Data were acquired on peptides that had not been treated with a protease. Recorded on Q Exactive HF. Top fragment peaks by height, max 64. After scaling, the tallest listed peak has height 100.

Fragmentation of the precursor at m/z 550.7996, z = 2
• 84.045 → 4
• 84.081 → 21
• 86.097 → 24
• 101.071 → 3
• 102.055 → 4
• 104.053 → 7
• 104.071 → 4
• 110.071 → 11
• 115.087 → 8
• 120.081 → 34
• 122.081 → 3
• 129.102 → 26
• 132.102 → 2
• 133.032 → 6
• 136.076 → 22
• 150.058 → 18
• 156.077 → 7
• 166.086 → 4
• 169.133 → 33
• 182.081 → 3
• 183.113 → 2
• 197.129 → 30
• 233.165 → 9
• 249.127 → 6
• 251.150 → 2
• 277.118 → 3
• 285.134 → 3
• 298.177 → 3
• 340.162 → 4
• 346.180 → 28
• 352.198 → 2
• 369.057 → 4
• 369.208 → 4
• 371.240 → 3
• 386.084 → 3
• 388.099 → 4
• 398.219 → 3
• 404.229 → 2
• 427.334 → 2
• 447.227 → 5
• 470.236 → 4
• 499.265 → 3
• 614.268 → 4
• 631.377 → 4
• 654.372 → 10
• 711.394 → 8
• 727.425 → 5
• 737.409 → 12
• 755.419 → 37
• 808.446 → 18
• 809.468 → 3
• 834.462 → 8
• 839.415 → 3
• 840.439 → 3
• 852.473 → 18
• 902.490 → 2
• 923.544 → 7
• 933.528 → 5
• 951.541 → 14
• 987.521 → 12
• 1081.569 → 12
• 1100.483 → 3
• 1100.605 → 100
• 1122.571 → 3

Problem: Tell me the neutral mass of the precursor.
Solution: By the relation M = (m/z − 1.00728) × 2, M is 1099.585 Da.

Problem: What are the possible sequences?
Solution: KQFHLTPVM
Certainty: near certain, 99%

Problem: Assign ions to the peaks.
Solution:
150.06: y1 +M
249.13: y2 +V
346.18: y3 +P
447.23: y4 +T
404.23: b3 +KQF
654.37: b5 +HL
755.42: b6 +T
852.47: b7 +P
951.54: b8 +V
737.41: b6-H2O
369.21: b6-H2O++
834.46: b7-H2O
933.53: b8-H2O
727.43: a6
923.54: a8
298.18: internal-TPV
352.20: internal-HLT
398.22: internal-FHL
499.27: internal-FHLT
84.05: imm. Q-NH3
84.08: imm. K-NH3
86.10: imm. L/I
101.07: imm. Q
104.05: imm. M
110.07: imm. H
120.08: imm. F

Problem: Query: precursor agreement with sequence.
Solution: -0.2 ppm, based on a calculated m/z of 550.7997.

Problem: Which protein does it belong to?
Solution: Glycylpeptide N-tetradecanoyltransferase 1 (NMT1, P30419, Homo sapiens), residues 358 to 366.